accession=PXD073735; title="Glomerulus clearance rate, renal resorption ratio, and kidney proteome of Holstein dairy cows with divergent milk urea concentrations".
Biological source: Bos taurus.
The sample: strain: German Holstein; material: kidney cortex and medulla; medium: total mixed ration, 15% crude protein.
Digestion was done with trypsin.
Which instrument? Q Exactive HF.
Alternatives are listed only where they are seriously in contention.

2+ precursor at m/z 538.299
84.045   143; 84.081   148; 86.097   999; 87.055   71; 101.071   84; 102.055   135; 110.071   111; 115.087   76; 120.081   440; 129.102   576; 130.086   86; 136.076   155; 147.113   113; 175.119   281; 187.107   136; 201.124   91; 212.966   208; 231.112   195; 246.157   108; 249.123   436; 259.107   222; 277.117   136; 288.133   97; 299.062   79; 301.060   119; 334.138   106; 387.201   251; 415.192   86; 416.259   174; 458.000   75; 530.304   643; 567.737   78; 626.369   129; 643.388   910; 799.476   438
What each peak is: y1 +R 175.119 | y2 +A 246.157 | y4 +GL 416.259 | y5 +N 530.304 | y6 +L 643.388 | y8 +GV 799.476 | b2 +EF 277.117 | b3 +G 334.138 | b2-H2O 259.107 | b4-H2O 415.192 | a1 102.055 | a2 249.123 | Imm-E-H2O 84.045 | Imm-L/I 86.097 | Imm-N 87.055 | Imm-F 120.081
Shortlist:
1. EFGVLNGLAR (prob. 99%)
Mods: none; Chemical formula: C48H78N14O14; Monoisotopic mass: 1074.5822 Da; Share of listed intensity explained: 65%; Bonds covered: 7 of 9